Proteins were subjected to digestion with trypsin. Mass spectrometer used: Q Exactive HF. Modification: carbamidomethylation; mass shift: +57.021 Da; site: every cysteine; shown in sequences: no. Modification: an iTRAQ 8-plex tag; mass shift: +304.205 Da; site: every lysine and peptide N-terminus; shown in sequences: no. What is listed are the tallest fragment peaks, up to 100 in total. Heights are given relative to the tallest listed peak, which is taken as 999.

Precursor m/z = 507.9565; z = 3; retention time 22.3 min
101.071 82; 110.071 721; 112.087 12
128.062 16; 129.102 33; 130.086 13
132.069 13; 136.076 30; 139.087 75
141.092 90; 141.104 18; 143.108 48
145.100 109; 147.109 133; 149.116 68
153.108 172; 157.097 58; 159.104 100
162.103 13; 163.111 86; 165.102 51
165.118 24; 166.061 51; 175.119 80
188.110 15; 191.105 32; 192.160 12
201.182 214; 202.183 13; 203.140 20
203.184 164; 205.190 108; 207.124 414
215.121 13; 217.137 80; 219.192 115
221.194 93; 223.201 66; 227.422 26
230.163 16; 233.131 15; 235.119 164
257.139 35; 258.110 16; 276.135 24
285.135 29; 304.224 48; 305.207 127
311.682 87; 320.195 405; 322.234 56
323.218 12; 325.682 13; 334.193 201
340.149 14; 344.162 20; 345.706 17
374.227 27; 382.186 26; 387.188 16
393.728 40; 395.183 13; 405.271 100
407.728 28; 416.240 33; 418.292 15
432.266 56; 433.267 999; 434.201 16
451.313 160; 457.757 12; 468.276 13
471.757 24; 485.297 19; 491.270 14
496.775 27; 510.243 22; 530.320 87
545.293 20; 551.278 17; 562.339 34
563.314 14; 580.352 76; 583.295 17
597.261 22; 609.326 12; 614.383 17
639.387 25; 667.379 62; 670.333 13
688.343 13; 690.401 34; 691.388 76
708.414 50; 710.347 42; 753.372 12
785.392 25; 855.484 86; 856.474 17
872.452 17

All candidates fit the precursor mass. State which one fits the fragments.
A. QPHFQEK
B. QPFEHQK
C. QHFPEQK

A

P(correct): 99%
Annotated peaks: Imm-Q at 101.071 | Imm-H at 110.071 | b3-NH3++ at 325.682 | b3++ at 334.193 | y3-H2O++ at 345.706 | internal-PHF at 382.186 | a1 at 405.271 | b4++ at 407.728 | b1 at 433.267 | y1 at 451.313 | b5++ at 471.757 | y5++ at 496.775 | internal-PHFQ at 510.243 | b2 at 530.320 | y6++ at 545.293 | y2-H2O at 562.339 | y2 at 580.352 | a3 at 639.387 | b3 at 667.379 | y3-H2O at 690.401 | y3-NH3 at 691.388 | y3 at 708.414 | y4 at 855.484